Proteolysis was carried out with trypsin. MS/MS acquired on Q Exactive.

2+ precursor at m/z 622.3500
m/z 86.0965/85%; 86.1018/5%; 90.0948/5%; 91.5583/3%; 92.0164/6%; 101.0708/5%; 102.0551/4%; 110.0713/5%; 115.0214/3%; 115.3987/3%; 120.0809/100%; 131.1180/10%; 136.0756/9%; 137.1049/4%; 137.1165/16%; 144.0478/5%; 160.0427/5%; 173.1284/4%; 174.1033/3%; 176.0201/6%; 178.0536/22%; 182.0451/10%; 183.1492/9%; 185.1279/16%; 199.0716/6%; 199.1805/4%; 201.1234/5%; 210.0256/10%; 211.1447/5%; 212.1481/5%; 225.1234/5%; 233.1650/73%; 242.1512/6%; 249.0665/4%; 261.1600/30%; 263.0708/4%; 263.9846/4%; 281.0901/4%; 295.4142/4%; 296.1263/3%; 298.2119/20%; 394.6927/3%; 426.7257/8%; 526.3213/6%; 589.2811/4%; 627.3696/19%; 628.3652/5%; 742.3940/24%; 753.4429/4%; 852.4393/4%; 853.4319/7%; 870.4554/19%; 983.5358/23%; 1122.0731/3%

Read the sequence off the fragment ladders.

Taking the precursor at m/z 622.3500 with its charge of 2+, we get a neutral mass of 1242.685 Da.

With water plus a proton (19.018) as the starting point, the y ladder from the C-terminus reads:
y1 185.1279: +166.1101 = R(+10.01)
y2 298.2119: +113.0840 = L/I
y4 526.3213: +228.1094 = a gap that fits D + L/I, or E + V, or M + P (order open)
y5 627.3696: +101.0483 = T
y6 742.3940: +115.0244 = D
y7 870.4554: +128.0614 = Q
y8 983.5358: +113.0804 = L/I
From the final y ion to the full peptide (MH+): 260.16 = a gap that fits F + L/I (order open)

Reading, N- to C-terminus: <260.16>LQDT<228.1094>LR[Label:13C(6)15N(4)] (unresolved stretches are given as masses). I and L are not distinguished.

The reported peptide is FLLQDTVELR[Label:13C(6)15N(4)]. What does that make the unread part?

260.16: FL, 260.152 by calculation
228.1094: VE, 228.111 by calculation
The peptide's calculated mass is 1242.685 Da.

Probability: 99%
Annotation: Imm-L/I 86.0965, Imm-Q 101.0708, Imm-E 102.0551, Imm-F 120.0809, int. TV-CO 173.1284, y1 185.1279, int. TV 201.1234, a2 233.1650, int. LQ 242.1512, b2 261.1600, y2 298.2119, y7-H2O^2 426.7257, y4 526.3213, y5 627.3696, y6 742.3940, y7-H2O 852.4393, y7-NH3 853.4319, y7 870.4554, y8 983.5358